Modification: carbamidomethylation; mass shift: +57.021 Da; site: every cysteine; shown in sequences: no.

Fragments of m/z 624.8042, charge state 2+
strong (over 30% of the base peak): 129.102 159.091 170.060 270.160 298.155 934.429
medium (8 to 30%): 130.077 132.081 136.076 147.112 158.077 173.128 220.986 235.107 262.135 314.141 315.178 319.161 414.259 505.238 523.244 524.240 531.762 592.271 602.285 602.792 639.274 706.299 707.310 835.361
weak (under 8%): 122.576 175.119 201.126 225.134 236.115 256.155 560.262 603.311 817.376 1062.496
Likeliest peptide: WKVENSWGDK
Chance of being right: 0.99
Alternative assignments: none in contention
Modified residues: none
Molecular formula: C57H81N15O17
Monoisotopic mass: 1247.5935 Da
Precursor error: +0.3 ppm
Intensity explained: 57%
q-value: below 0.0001
Protein match: Aminopeptidase (pepC, A0A0H2ZR44)
Organism: Streptococcus pneumoniae
Precursor neutral mass: 1247.594 Da
Annotated peaks: 147.11: y1, 262.14: y2, 319.16: y3, 505.24: y4, 592.27: y5, 835.36: y7, 934.43: y8, 531.76: y9++, 315.18: b2, 129.10: y1-H2O, 523.24: y9-NH3++, 298.16: b2-NH3, 159.09: immonium W

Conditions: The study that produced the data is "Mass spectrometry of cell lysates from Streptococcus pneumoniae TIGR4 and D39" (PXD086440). The study covers Streptococcus pneumoniae TIGR4 and Streptococcus pneumoniae D39. Filtered lysates separated on Superdex 75 SEC; fractions 4-5 concentrated (10 kDa cutoff), run on 12% SDS-PAGE, Coomassie-stained bands excised and trypsin-digested; LC-MS/MS on Q Exactive HF. Sample details: strain: TIGR4; genotype: wild type; material: cell lysate; extract: size-exclusion fractions 4-5, >10 kDa, SDS-PAGE band. Cleaved with trypsin. MS/MS acquired on Q Exactive HF.